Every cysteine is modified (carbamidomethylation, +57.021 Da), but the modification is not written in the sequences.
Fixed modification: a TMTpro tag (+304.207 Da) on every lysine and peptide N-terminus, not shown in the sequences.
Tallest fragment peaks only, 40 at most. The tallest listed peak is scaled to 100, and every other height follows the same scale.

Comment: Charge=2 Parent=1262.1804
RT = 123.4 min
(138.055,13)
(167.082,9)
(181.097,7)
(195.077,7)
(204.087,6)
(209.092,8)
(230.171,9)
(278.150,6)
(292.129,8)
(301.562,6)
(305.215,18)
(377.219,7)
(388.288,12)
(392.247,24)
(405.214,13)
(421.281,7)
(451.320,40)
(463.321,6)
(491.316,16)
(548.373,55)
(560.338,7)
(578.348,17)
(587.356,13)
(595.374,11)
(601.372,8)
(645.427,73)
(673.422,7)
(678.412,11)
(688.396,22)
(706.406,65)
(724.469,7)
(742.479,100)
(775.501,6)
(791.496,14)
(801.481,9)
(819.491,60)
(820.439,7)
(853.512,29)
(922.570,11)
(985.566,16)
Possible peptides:
* SVSQLPS[Phospho]PPLLPT[Phospho]PPPK (firm, 99%)
Modifications: phosphorylation on S7 and phosphorylation on T13
Chemical formula: C98[13C]14H187N21[15N]4O35P2
Precursor error: +0.6 ppm
Intensity explained: 75%
Cleavages seen: 9 of 16
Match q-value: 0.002
Organism: Mus musculus
Peak labels: tag ion = 305.215 | b1 = 392.247 | internal PPLL = 421.281 | y1 = 451.320 | a2 = 463.321 | b2 = 491.316 | y2 = 548.373 | b3-H2O = 560.338 | b3 = 578.348 | y3 = 645.427 | a4 = 678.412 | b4-H2O = 688.396 | b4 = 706.406 | y4-H2O = 724.469 | y4 = 742.479 | a5 = 791.496 | b5-H2O = 801.481 | b5 = 819.491 | y6-H3PO4 = 922.570 | b7-H3PO4 = 985.566

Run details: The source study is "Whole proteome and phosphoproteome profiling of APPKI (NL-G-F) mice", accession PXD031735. Organism(s): Mus musculus. Conditions of this sample: material: brain. Enzyme: trypsin. Which instrument and fragmentation? Q Exactive HF and HCD.